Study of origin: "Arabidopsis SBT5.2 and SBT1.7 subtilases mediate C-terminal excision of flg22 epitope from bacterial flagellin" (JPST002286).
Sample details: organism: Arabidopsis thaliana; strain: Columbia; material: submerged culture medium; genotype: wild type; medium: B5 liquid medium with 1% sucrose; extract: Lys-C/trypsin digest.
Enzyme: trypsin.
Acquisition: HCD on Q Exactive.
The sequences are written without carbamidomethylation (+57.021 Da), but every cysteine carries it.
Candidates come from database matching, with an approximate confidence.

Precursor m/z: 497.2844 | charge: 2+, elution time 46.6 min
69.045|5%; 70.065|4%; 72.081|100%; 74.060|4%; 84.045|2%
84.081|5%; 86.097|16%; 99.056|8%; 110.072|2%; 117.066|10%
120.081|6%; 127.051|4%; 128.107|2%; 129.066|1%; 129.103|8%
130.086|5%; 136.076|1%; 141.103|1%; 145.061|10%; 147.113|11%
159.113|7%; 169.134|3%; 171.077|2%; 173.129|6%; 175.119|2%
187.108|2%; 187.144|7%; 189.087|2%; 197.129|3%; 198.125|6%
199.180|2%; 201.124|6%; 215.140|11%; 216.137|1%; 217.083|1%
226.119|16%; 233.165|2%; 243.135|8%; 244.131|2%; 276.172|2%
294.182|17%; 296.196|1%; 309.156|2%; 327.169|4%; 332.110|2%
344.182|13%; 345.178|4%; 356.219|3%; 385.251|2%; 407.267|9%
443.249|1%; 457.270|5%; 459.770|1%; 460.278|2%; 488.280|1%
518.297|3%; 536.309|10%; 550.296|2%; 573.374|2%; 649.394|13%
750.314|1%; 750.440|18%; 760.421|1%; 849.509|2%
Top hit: GSVTIELFK, probability 99%
Modified residues: none; Calculated monoisotopic mass: 992.5542 Da; Precursor mass error: -0.0 ppm; Explained intensity: 86%; Bonds covered: 7 of 8; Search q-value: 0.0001; Precursor neutral mass: 992.554 Da
Peak labels: y1 = 147.11, y2 = 294.18, y3 = 407.27, y4 = 536.31, y5 = 649.39, y6 = 750.44, y7 = 849.51, b2 = 145.06, b3 = 244.13, b4 = 345.18, y1-H2O = 129.10, y1-NH3 = 130.09, y2-H2O = 276.17, y4-H2O = 518.30, y8-H2O++ = 459.77, b2-H2O = 127.05, b3-H2O = 226.12, b4-H2O = 327.17, a2 = 117.07, a3 = 216.14, precursor-H2O++ = 488.28, internal-SV-CO = 159.11, internal-VT-CO = 173.13, internal-SV = 187.11, internal-TI-CO = 187.14, internal-TI-H2O = 197.13, internal-VT = 201.12, internal-TI = 215.14, internal-IE = 243.14, internal-TIE = 344.18, internal-IEL = 356.22, internal-VTIE = 443.25, internal-TIEL = 457.27, immonium V = 72.08, immonium T = 74.06, immonium E-H2O = 84.05, immonium K-NH3 = 84.08, immonium L/I = 86.10, immonium F = 120.08